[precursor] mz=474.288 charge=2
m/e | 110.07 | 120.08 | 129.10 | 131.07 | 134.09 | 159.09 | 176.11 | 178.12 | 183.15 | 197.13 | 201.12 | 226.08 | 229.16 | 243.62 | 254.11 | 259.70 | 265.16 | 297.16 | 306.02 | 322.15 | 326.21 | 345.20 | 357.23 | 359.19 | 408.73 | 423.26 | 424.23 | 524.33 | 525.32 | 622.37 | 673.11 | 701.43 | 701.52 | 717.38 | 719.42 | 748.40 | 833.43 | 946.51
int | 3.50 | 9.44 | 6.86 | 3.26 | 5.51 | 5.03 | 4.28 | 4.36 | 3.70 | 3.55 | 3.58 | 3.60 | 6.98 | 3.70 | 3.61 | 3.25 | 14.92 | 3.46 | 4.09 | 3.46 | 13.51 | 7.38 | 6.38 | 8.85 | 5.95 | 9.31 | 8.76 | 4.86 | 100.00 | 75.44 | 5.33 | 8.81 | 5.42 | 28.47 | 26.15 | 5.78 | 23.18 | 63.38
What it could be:
1. SLRPAPPPI | 0.99
Modified residues: none; Monoisotopic mass: 946.5600 Da; Share of listed intensity explained: 48%; Bonds covered: 5 of 8; Protein's organism: Homo sapiens; Neutral mass: 946.561 Da; Order not shown by the fragments: S1-L2, P4-A5, P8-I9
Marked peaks: 229.16 [y2], 326.21 [y3], 423.26 [y4], 201.12 [b2], 357.23 [b3], 525.32 [b5], 622.37 [b6], 719.42 [b7]

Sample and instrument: Organism: Homo sapiens. Sample conditions: material: primary tumor tissue (colon); clinical group: colorectal adenocarcinoma; extract: HLA class I peptides (W6/32 immunoprecipitation). No protease was added before measurement. Note that the instrument was Orbitrap Ascend.